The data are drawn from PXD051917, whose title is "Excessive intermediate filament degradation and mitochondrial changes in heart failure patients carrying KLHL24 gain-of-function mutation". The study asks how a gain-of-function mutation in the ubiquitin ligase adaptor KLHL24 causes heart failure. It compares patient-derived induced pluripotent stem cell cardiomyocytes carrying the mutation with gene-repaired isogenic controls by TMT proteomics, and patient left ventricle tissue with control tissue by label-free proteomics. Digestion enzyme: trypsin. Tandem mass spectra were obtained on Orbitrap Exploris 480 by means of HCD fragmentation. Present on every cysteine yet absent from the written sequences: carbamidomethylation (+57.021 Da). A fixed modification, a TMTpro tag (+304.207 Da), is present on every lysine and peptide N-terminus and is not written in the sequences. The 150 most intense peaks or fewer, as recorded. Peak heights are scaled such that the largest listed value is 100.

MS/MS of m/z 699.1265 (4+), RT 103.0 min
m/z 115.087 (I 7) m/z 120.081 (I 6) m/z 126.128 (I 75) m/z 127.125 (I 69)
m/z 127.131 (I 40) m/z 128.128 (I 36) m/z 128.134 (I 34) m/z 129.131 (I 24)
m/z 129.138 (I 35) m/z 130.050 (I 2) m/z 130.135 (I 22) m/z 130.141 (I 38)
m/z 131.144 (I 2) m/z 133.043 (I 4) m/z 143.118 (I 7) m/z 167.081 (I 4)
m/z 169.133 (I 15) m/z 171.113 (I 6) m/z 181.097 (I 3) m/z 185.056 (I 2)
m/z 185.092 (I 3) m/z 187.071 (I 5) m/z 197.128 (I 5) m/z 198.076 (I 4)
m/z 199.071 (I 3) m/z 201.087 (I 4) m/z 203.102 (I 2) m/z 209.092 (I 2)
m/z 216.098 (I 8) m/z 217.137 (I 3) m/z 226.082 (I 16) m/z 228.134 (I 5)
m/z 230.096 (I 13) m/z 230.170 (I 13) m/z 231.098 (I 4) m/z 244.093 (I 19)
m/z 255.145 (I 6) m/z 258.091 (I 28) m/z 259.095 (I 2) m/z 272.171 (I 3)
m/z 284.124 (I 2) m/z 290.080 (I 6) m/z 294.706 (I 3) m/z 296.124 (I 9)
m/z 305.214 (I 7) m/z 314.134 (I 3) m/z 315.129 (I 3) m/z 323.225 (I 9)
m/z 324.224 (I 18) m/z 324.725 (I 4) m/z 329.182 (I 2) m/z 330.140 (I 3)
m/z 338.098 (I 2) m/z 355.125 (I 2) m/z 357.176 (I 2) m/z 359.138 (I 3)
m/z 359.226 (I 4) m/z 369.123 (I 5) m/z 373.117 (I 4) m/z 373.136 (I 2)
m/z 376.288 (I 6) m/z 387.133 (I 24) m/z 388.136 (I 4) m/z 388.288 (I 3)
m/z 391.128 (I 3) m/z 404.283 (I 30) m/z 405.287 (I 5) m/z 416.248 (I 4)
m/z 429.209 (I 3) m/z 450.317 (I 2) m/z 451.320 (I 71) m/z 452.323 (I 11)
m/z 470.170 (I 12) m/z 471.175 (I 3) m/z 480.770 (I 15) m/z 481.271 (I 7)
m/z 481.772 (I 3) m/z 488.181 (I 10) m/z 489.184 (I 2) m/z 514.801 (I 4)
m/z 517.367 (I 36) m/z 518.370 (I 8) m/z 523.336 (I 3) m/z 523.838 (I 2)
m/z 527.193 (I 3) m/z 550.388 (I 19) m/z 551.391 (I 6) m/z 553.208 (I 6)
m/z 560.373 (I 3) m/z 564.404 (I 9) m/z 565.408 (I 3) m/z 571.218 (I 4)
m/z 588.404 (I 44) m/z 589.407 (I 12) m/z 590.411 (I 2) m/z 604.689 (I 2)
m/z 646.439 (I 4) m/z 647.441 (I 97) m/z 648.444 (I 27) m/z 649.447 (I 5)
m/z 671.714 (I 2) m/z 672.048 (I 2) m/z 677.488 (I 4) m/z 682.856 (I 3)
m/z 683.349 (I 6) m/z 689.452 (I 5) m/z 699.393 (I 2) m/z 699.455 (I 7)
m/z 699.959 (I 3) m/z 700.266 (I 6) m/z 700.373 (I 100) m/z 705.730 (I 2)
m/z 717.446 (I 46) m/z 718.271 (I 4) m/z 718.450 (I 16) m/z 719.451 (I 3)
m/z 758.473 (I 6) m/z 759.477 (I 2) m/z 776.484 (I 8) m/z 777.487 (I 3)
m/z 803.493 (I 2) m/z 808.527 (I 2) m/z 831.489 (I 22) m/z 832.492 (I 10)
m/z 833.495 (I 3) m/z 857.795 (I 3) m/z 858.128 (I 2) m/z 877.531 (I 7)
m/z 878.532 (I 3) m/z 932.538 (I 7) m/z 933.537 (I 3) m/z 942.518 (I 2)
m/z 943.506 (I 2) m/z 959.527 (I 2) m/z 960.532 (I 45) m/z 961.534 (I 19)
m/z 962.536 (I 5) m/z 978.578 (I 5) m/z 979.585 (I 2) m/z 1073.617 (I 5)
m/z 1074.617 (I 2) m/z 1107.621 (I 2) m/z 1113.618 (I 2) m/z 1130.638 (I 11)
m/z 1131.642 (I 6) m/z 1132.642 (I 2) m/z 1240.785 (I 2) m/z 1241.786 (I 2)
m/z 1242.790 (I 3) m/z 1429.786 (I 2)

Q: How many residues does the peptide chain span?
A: Peptide length = 20 residues.

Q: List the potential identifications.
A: VLAENEIGIGEPCETTEPVK - confident

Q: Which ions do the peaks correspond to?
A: tag reporter = 126.128, tag reporter = 127.125, tag reporter = 127.131, tag reporter = 128.128, tag reporter = 128.134, tag reporter = 129.131, tag reporter = 129.138, tag reporter = 130.135, tag reporter = 130.141, tag reporter = 131.144, imm. C(cam) = 133.043, int(IG-CO) = 143.118, int(PV-CO) = 169.133, int(IG) = 171.113, int(TT-H2O) = 185.092, int(GE) = 187.071, int(PV) = 197.128, int(AE) = 201.087, int(TT) = 203.102, int(EN-CO) = 216.098, int(EN-H2O) = 226.082, int(GIG) = 228.134, int(PC-CO) = 230.096, int(ET) = 231.098, int(EN) = 244.093, int(PC) = 258.091, int(PC)+i = 259.095, int(GEP) = 284.124, int(CE) = 290.080, intact tag = 305.214, int(AEN) = 315.129, y3^2 = 324.224, y3^2+i = 324.725, int(ENE-H2O) = 355.125, int(NEI) = 357.176, int(EPC-H2O) = 369.123, int(CET-H2O) = 373.117, int(ENE) = 373.136, a1 = 376.288, int(EPC) = 387.133, int(EPC)+i = 388.136, int(CET) = 391.128, b1 = 404.283, b1+i = 405.287, y1 = 451.320, y1+i = 452.323, int(PCET) = 488.181, int(PCET)+i = 489.184, b2 = 517.367, b2+i = 518.370, y2 = 550.388, y2+i = 551.391, b3 = 588.404, b3+i = 589.407, b3+2i = 590.411, y3 = 647.441, y3+i = 648.444, y3+2i = 649.447, y9^2 = 682.856, a4 = 689.452, b4 = 717.446, int(PCETTE) = 718.271, b4+i = 718.450, b4+2i = 719.451, y4-H2O = 758.473, y4-H2O+i = 759.477, y4 = 776.484, y4+i = 777.487, a5 = 803.493, b5 = 831.489, b5+i = 832.492, b5+2i = 833.495, y5 = 877.531, y5+i = 878.532, a6 = 932.538, a6+i = 933.537, b6-H2O = 942.518, b6-NH3 = 943.506, b6 = 960.532, b6+i = 961.534, b6+2i = 962.536, y6 = 978.578, y6+i = 979.585, b7 = 1073.617, b7+i = 1074.617, y7 = 1107.621, b8-NH3 = 1113.618, b8 = 1130.638, b8+i = 1131.642, b8+2i = 1132.642, b11 = 1429.786

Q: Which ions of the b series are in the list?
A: b1, b2, b3, b4, b5, b6, b7, b8 and b11.

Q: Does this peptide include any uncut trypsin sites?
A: Count: 0.

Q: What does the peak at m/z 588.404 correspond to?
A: Peak at m/z 588.404, assigned b3: the first 3 residues (VLA), charge 1+.

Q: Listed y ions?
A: y1, y2, y3, y4, y5, y6, y7 and y9.